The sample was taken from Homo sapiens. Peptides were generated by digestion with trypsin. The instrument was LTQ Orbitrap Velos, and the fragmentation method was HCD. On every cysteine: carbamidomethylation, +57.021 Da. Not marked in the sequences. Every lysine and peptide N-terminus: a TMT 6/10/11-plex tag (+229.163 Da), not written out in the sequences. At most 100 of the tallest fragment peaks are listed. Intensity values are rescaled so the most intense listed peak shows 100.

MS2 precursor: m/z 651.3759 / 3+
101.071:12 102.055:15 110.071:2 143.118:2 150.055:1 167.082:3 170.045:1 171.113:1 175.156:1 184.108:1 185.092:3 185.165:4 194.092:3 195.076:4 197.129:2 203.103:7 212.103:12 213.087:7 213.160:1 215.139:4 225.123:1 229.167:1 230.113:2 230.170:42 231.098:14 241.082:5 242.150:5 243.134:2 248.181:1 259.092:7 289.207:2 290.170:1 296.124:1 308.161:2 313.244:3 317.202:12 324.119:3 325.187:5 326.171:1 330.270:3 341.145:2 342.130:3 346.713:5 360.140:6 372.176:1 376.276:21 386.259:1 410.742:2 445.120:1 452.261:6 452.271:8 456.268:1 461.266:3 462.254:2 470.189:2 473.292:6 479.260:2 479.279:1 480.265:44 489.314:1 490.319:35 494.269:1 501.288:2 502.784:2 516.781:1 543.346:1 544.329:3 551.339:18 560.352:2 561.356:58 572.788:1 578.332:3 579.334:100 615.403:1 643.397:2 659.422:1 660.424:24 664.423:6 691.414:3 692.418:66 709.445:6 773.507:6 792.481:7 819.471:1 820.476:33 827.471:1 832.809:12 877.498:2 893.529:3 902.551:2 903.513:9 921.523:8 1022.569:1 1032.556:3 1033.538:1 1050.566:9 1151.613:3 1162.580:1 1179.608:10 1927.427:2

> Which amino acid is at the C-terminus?
K, lysine.

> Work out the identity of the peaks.
376.276 = y1+, 490.319 = y2+, 561.356 = y3+, 660.424 = y4+, 773.507 = y5+, 902.551 = y6+, 317.202 = b1+, 480.265 = b2+, 579.334 = b3+, 692.418 = b4+, 820.476 = b5+, 921.523 = b6+, 1050.566 = b7+, 1179.608 = b8+, 473.292 = y2-NH3+, 543.346 = y3-H2O+, 544.329 = y3-NH3+, 643.397 = y4-NH3+, 462.254 = b2-H2O+, 903.513 = b6-H2O+, 1032.556 = b7-H2O+, 1033.538 = b7-NH3+, 1162.580 = b8-NH3+, 289.207 = a1+, 452.271 = a2+, 551.339 = a3+, 664.423 = a4+, 792.481 = a5+, 893.529 = a6+, 1022.569 = a7+, 1151.613 = a8+, 143.118 = int VA-CO, 171.113 = int VA, 185.165 = int VL-CO, 203.103 = int TE-CO, 212.103 = int QT-H2O, 213.087 = int TE-H2O, 213.160 = int VL, 215.139 = int EL-CO, 225.123 = int EL-H2O, 230.113 = int QT, 231.098 = int TE, 241.082 = int EE-H2O, 242.150 = int LQ, 243.134 = int EL, 259.092 = int EE, 342.130 = int TEE-H2O, 360.140 = int TEE, 372.176 = int EEL, 101.071 = immonium Q, 102.055 = immonium E, 230.170 = tag ion

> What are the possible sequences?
{"SYVLQTEELVANK": "very high"}